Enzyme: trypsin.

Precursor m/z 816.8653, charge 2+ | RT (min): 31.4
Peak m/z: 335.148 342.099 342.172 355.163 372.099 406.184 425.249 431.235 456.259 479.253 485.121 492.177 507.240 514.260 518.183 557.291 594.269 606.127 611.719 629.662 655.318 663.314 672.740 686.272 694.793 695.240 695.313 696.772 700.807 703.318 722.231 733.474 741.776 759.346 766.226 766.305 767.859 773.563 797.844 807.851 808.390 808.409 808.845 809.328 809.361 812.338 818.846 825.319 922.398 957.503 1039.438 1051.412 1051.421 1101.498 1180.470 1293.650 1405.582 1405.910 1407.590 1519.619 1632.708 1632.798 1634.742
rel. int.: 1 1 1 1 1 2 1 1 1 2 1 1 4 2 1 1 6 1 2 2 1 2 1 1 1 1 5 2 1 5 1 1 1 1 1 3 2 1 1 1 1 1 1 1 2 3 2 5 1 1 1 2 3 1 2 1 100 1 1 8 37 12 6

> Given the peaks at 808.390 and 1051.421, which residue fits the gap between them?
A difference of 243.031 is observed; it matches tyrosine (Y) with phosphorylation, residue mass 243.030.

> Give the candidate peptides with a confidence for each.
1. LNPQEY[Phospho]LTSTAC[Carbamidomethyl]R (secure)

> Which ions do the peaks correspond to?
1405.58 y11, 1632.71 parent, 1519.62 y12, 594.27 y5, 695.31 y6, 825.32 b6, 507.24 y4, 1051.42 y8, 1180.47 y9, 767.86 parent-H3PO4^2, 406.18 y3, 807.85 parent-H2O^2, 694.79 y11-NH3^2, 355.16 int PQE, 808.39 y7, 335.15 y2, 1039.44 b8

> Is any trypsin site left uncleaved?
Zero.

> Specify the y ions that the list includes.
y2, y3, y4, y5, y6, y7, y8, y9, y11 and y12.